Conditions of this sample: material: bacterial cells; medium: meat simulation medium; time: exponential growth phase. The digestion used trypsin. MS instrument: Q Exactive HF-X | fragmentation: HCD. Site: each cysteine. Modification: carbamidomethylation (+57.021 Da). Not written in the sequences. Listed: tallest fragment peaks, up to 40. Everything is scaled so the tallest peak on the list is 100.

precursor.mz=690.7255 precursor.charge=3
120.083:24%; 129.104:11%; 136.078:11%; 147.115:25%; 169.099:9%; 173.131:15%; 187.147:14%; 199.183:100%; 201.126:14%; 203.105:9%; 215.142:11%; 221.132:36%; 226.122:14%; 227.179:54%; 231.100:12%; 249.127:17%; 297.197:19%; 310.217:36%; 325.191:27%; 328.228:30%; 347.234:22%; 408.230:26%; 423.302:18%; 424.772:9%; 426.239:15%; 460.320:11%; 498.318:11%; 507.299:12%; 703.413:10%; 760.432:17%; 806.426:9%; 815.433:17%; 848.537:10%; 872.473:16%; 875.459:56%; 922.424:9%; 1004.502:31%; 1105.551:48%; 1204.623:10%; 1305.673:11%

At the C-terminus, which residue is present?
Lysine (K)

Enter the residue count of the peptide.
Its length is 20 residues.

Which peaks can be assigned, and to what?
129.10 y(1)-H2O; 147.12 y(1); 169.10 PA internal; 173.13 VT-CO internal; 187.15 IT-CO internal; 199.18 a(2); 201.13 VT internal; 203.11 TE-CO internal; 215.14 IT internal; 226.12 PAG internal; 227.18 b(2); 231.10 TE internal; 310.22 b(3)-H2O; 325.19 PAGV internal; 328.23 b(3); 347.23 y(3); 423.30 b(4)-H2O; 426.24 PAGVT internal; 460.32 y(4); 703.41 y(6); 760.43 y(7); 806.43 y(16)-H2O^2; 815.43 y(16)^2; 848.54 b(9)-H2O; 875.46 y(8); 1004.50 y(9); 1105.55 y(10); 1204.62 y(11); 1305.67 y(12)

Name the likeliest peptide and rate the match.
IITIPAGVTVTEN[Deamidated]GNEITVK, probability 99%

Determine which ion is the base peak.
m/z: 199.183 | Ion: a(2) | Description: the first 2 residues (II), charge 1+, minus CO

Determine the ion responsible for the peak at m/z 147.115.
m/z 147.115 is identified as y(1), representing the last residue (K), charge 1+.